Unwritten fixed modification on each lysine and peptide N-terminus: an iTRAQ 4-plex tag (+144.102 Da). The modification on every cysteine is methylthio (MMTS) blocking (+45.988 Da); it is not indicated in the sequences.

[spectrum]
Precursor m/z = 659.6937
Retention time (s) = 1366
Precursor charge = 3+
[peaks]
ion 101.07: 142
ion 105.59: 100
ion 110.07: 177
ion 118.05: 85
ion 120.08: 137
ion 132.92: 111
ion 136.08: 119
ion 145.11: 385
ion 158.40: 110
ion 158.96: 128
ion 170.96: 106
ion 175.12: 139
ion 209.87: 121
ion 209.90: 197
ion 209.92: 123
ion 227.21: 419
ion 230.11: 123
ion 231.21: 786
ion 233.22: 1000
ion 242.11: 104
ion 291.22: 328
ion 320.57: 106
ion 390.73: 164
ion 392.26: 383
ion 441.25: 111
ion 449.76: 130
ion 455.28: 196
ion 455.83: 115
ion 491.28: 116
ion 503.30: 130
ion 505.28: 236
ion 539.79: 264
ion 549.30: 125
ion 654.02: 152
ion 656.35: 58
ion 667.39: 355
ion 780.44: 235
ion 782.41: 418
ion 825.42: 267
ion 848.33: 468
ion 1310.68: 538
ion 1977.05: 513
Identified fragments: 291.22 [y1 +K] | 392.26 [y2 +T] | 667.39 [y4 +FQ] | 782.41 [y5 +D] | 780.44 [b4] | 390.73 [b4++] | 441.25 [b5++ +T] | 505.28 [b6++ +Q] | 1310.68 [b9 +SVD] | 503.30 [y3-NH3] | 539.79 [b7-H2O++] | 654.02 [prec-NH3+++] | 101.07 [immonium Q] | 120.08 [immonium F] | 136.08 [immonium Y] | 145.11 [intact tag]
Suggested sequence: YKAETQSVDFQTK - 0.99
Monoisotopic mass: 1976.0580 Da
Error: +0.6 ppm
Backbone bonds with an ion: 7 of 12
Measured neutral mass: 1976.059 Da

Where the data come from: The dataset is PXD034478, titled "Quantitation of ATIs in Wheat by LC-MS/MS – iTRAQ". Species in the dataset: Triticum aestivum and Triticum turgidum subsp. durum. Sample details: material: wholemeal flour (grain); extract: total extractable protein (50% 1-propanol, Tris-HCl, DTT), tryptic peptides; itraq mix: control cultivar (114, 116) and ATI-silenced line (115, 117). Proteins were proteolysed with trypsin. The instrument was Q Exactive HF.